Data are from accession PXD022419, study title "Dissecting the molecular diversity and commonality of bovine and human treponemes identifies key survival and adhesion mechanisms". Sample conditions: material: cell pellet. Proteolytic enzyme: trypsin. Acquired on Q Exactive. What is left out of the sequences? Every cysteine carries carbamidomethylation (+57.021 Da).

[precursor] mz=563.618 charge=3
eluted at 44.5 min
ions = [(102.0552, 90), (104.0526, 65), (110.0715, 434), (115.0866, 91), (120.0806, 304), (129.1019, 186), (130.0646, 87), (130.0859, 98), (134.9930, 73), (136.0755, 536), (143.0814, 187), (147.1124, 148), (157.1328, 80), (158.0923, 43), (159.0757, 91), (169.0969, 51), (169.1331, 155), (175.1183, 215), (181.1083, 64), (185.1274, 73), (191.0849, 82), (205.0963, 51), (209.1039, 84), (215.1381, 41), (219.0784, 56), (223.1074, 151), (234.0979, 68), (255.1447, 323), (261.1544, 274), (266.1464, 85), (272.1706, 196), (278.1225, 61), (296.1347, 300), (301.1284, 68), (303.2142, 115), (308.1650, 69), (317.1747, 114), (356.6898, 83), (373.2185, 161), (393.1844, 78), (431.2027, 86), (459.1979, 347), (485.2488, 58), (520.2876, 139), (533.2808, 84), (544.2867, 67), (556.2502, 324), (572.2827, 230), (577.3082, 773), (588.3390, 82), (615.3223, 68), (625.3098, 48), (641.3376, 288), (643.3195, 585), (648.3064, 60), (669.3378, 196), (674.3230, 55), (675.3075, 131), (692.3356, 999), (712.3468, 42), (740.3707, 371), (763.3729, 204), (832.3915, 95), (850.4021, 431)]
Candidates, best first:
1. GTHYIAPVSAN(deam)GFTPR [near certain]
Elemental formula: C76H113N21O23; Matched intensity: 68%; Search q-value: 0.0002; Precursor neutral mass: 1687.832 Da; Order not shown by the fragments: G1-T2
Annotated peaks: 110.0715 -> immonium H, 120.0806 -> immonium F, 136.0755 -> immonium Y, 157.1328 -> internal IA-CO, 158.0923 -> y1-NH3, 159.0757 -> b2, 169.0969 -> internal AP, 175.1183 -> y1, 185.1274 -> internal IA, 205.0963 -> internal GF, 255.1447 -> y2-NH3, 272.1706 -> y2, 278.1225 -> b3-H2O, 296.1347 -> b3, 301.1284 -> internal HY, 373.2185 -> y3, 431.2027 -> a4, 459.1979 -> b4, 485.2488 -> internal HYIA, 520.2876 -> y4, 544.2867 -> a5, 572.2827 -> b5, 577.3082 -> y5, 615.3223 -> a6, 625.3098 -> b6-H2O, 643.3195 -> b6, 674.3230 -> y6-H2O, 675.3075 -> y6-NH3, 692.3356 -> y6, 740.3707 -> b7, 763.3729 -> y7, 832.3915 -> y8-H2O, 850.4021 -> y8